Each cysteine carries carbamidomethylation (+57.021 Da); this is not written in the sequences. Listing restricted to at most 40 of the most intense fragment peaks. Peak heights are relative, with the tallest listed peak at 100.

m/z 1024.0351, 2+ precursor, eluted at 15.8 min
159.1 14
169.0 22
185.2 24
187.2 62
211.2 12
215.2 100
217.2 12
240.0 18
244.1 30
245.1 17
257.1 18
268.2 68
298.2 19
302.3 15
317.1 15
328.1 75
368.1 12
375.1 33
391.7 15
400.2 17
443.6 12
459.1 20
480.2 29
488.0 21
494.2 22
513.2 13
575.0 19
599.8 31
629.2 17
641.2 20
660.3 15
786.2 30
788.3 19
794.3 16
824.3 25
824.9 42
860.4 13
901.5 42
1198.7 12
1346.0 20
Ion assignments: [(244.1, "y2"), (400.2, "y3"), (641.2, "y5"), (788.3, "y6"), (901.5, "y7"), (1198.7, "y10"), (599.8, "y10²⁺"), (860.4, "y14²⁺"), (215.2, "b2"), (328.1, "b3"), (459.1, "b4"), (187.2, "a2")]
Best candidate: DVIMQDFPAEIFLQRPK (confidence 99%)
Elemental formula: C94H147N23O26S
Calculated mass: 2046.0608 Da
Bond coverage: 9 of 16
Precursor neutral mass: 2046.056 Da
Stretches of unproven order: D1-V2, Q5-F7, P8-E10, L13-Q14, P16-K17

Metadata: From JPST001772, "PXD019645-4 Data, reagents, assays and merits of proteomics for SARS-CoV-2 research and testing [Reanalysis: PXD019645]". Digestion enzyme: trypsin. Acquisition was done on Orbitrap Fusion Lumos. Fragment m/z values are accurate only to about 0.5.